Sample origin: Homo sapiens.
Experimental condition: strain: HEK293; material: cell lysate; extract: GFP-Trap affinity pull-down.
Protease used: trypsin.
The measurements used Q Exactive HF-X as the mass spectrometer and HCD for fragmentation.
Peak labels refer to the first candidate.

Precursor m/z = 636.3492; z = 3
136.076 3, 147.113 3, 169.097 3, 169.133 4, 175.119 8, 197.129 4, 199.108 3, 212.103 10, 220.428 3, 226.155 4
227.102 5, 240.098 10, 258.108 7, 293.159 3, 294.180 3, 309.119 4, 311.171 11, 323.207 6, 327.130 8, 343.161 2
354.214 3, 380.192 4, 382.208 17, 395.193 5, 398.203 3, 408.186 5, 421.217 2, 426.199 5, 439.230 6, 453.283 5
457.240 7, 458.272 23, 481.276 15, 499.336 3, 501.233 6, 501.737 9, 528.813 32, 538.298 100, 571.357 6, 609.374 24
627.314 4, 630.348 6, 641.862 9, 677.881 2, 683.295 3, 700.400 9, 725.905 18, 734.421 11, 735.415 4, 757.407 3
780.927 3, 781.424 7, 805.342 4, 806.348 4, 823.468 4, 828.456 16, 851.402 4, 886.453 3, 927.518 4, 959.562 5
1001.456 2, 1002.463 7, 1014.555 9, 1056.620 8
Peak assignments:
mz,ion
175.119,y1
734.421,y6
959.562,y8
1056.620,y9
528.813,y9^2
641.862,y11^2
725.905,y13^2
457.240,b4
780.927,y14-H2O^2
781.424,y14-NH3^2
311.171,b3-H2O
439.230,b4-H2O
630.348,parent-H2O^3
323.207,int(PPK)
354.214,int(KQP)
395.193,int(PAPE)
136.076,imm. Y
Best match: EAKQPAPEPPKPYSLVR (high)
PTMs: none
Molecular formula: C87H139N23O25
Monoisotopic mass: 1906.0312 Da
Precursor error: -2.9 ppm
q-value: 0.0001
Neutral mass: 1906.026 Da
Residues the ladder does not order: E1-Q4, P5-A6, P7-E8, P10-K11, P12-V16